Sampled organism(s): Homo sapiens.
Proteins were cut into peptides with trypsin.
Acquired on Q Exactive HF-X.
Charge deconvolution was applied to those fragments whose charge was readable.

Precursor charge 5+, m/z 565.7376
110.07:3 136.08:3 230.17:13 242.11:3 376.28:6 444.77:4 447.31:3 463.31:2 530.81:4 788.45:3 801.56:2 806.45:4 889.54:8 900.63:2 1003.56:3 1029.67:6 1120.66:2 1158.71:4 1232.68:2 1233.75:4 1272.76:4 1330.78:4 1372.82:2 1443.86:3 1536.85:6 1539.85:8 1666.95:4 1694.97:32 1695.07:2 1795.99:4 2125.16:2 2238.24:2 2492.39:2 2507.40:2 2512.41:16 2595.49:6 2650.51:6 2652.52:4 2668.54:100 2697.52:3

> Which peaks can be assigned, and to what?
376.28 is y1, 1120.66 is y5, 1233.75 is y6, 1666.95 is y9, 1795.99 is y10, 2125.16 is y13, 2238.24 is y14, 801.56 is b3, 900.63 is b4, 1029.67 is b5, 1158.71 is b6, 1272.76 is b7, 1372.82 is y7-NH3, 136.08 is immonium Y, 230.17 is whole tag

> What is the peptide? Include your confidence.
(+229.16)-K(+229.16)LTVEENYRLEK(+229.16)EEK(+229.16) (confident, 99%)

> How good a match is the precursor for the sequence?
The theoretical value, m/z 565.7376, yields a relative error of 0.0 ppm.

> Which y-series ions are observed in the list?
y1, y5, y6, y9, y10, y13 and y14.